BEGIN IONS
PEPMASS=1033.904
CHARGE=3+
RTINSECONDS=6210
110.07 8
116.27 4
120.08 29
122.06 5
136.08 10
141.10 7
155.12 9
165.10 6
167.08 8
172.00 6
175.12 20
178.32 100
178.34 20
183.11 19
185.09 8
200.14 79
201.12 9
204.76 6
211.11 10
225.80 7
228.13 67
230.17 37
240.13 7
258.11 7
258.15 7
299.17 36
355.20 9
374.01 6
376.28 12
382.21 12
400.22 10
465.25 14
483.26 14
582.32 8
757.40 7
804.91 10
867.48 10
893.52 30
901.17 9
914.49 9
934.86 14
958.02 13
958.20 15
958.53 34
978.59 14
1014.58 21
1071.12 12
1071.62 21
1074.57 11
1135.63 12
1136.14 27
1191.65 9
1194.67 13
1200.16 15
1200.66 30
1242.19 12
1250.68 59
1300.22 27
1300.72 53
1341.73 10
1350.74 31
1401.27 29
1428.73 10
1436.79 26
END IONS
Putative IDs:
#1 NLATTVTEEILEK[TMT6plex]SFSEFGK[TMT6plex]LER: high, 99%
Explained intensity: 66% | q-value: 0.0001 | From protein: Heterogeneous nuclear ribonucleoprotein R (HNRNPR, O43390) | Protein positions: 347-369 | Protein's organism: Homo sapiens | Precursor neutral mass: 3098.690 Da
Annotation: F immonium (120.08), y1 (175.12), internal-TV-H2O (183.11), a2 (200.14), internal-TV (201.12), b2-NH3 (211.11), b2 (228.13), intact tag (230.17), b3 (299.17), b4-H2O (382.21), b4 (400.22), b5-H2O (483.26), b6-H2O (582.32), y11 2+ (893.52), y21 3+ (958.20), y21 3+ iso1 (958.53), y6 (978.59), y13 2+ (1014.58), y14 2+ (1071.12), y14 2+ iso1 (1071.62), y16-NH3 2+ (1191.65), y8 (1194.67), y16 2+ (1200.16), y16 2+ iso1 (1200.66), y17 2+ (1250.68), y18 2+ (1300.22), y18 2+ iso1 (1300.72), y9 (1341.73), y19 2+ (1350.74), y20 2+ (1401.27), y21 2+ (1436.79)

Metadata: Species sampled: Homo sapiens. Sample conditions: material: cultured cells. Protease: trypsin. The spectra come from Orbitrap Fusion Lumos, and fragmentation was by HCD.